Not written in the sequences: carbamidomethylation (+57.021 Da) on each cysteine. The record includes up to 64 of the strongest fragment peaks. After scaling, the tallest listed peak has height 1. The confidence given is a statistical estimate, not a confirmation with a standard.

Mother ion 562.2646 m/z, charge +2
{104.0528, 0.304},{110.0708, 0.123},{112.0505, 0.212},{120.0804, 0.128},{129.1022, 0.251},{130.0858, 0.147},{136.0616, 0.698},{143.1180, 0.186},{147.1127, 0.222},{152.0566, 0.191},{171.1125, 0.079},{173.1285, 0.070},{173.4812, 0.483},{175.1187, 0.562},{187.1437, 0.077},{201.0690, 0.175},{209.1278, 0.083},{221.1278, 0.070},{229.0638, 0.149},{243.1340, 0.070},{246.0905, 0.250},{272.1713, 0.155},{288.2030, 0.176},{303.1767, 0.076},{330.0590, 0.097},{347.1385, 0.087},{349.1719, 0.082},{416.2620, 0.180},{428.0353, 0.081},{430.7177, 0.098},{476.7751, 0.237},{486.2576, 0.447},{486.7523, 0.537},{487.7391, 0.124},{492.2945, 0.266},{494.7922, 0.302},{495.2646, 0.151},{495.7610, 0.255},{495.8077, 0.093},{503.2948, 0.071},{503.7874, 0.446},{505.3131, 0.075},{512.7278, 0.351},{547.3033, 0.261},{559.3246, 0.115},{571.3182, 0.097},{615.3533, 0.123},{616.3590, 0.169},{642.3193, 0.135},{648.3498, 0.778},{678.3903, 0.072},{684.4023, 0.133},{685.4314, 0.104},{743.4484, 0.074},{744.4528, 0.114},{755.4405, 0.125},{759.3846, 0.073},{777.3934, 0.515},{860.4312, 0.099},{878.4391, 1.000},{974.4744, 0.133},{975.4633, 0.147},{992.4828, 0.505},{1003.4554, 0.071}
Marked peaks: 175.1187 -> y1 +R, 288.2030 -> y2 +I, 416.2620 -> y3 +Q, 547.3033 -> y4 +M, 648.3498 -> y5 +T, 777.3934 -> y6 +E, 878.4391 -> y7 +T, 992.4828 -> y8 +N, 246.0905 -> b2 +MN, 347.1385 -> b3 +T, 759.3846 -> y6-H2O, 860.4312 -> y7-H2O, 430.7177 -> y7-H2O++, 974.4744 -> y8-H2O, 975.4633 -> y8-NH3, 487.7391 -> y8-H2O++, 229.0638 -> b2-NH3, 104.0528 -> M immonium
Plausible peptides:
#1 MNTETMQIR [0.99]
Calculated monoisotopic mass: 1122.5162 Da
Matched intensity: 40%
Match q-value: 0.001
Organism: Alicyclobacillus acidoterrestris
Residues whose order the peaks leave open: none

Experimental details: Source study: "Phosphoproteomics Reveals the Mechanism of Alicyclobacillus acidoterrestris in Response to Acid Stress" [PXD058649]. The sample was prepared from Alicyclobacillus acidoterrestris. Experimental condition: material: cells; medium: AAM medium. Protease: trypsin. MS instrument: Q Exactive HF | fragmentation: HCD.